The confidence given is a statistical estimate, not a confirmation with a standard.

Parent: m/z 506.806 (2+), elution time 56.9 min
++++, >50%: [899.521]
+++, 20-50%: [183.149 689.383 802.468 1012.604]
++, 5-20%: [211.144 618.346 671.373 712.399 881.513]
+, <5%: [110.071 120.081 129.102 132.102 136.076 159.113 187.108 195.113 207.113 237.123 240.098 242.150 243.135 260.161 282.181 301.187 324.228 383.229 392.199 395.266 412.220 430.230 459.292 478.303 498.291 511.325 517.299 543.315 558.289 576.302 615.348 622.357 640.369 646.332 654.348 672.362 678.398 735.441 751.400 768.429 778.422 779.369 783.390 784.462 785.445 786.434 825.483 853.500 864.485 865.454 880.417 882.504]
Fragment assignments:
132.102	y1 +L
260.161	y2 +Q
517.299	y4 +KE
618.346	y5 +T
689.383	y6 +A
802.468	y7 +I
899.521	y8 +P
211.144	b2 +LP
324.228	b3 +I
395.266	b4 +A
881.513	b8
242.150	y2-H2O
243.135	y2-NH3
671.373	y6-H2O
672.362	y6-NH3
784.462	y7-H2O
785.445	y7-NH3
478.303	b5-H2O
735.441	b7-H2O
864.485	b8-NH3
183.149	a2
498.291	parent-NH3^2+
1012.604	parent
282.181	int. PIA
301.187	int. ATK
383.229	int. PIAT
430.230	int. ATKE
511.325	int. PIATK
640.369	int. PIATKE
Plausible peptides:
1) LPIATKEQL | 0.99
Mods: none
Formula: C46H81N11O14
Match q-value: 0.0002
Source protein: RING finger protein 145 (RNF145, Q96MT1)
Residues: 522-530
Species: Homo sapiens
Precursor neutral mass: 1011.597 Da
Residues whose order the peaks leave open: K6-E7

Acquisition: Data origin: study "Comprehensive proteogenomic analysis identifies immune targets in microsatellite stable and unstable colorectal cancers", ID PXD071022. Source species: Homo sapiens. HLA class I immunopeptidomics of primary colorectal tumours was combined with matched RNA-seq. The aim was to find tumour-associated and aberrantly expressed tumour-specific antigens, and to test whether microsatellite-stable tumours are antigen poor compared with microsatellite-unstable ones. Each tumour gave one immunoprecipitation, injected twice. Conditions of this sample: material: primary tumor tissue (large intestine); clinical group: colorectal adenocarcinoma; extract: HLA class I peptides (W6/32 immunoprecipitation). Which protease was used? None; the peptides were measured undigested. Spectra were acquired on Orbitrap Ascend.